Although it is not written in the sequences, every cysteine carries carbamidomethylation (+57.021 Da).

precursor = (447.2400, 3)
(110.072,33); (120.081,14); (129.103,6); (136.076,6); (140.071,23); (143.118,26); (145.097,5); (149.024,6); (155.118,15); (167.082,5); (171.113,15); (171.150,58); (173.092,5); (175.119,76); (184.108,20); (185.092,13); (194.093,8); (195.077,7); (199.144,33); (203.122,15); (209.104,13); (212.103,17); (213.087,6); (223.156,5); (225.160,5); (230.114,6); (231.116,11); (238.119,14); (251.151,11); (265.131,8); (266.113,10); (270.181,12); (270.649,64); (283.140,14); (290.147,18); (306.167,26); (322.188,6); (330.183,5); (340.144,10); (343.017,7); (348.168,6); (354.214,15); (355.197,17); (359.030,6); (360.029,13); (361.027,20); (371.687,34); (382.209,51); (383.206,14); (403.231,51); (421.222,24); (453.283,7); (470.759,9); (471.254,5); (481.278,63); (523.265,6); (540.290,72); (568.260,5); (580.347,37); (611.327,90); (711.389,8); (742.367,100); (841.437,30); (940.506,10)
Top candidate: QTAVVVMAHLDR
Assignment confidence: 90%
Other contenders: nothing close
Modified residues: none | Theoretical neutral mass: 1338.7078 Da | Explained intensity: 80% | Bond coverage: 9 of 11 | Protein: E3 ubiquitin-protein ligase HERC2 (HERC2, O95714) | Species: Homo sapiens | Observed mass: 1338.698 Da
Ion assignments:
110.072 H immonium
143.118 AV-CO internal
145.097 TA-CO internal
171.113 AV internal
171.150 VV-CO internal
173.092 TA internal
175.119 y1
199.144 VV internal
203.122 VM-CO internal
209.104 AH internal
212.103 b2-H2O
213.087 b2-NH3
223.156 HL-CO internal
230.114 b2
231.116 VM internal
251.151 HL internal
270.181 AVV internal
270.649 y4 2+
283.140 b3-H2O
290.147 y2
306.167 y5 2+
322.188 AHL internal
330.183 VVM internal
340.144 MAH internal
371.687 y6 2+
382.209 b4-H2O
403.231 y3
421.222 y7 2+
470.759 y8 2+
481.278 b5-H2O
523.265 y4-NH3
540.290 y4
580.347 b6-H2O
611.327 y5
711.389 b7-H2O
742.367 y6
841.437 y7
940.506 y8

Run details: Sample origin: Homo sapiens. The enzyme used for digestion was trypsin. Fragmentation = HCD.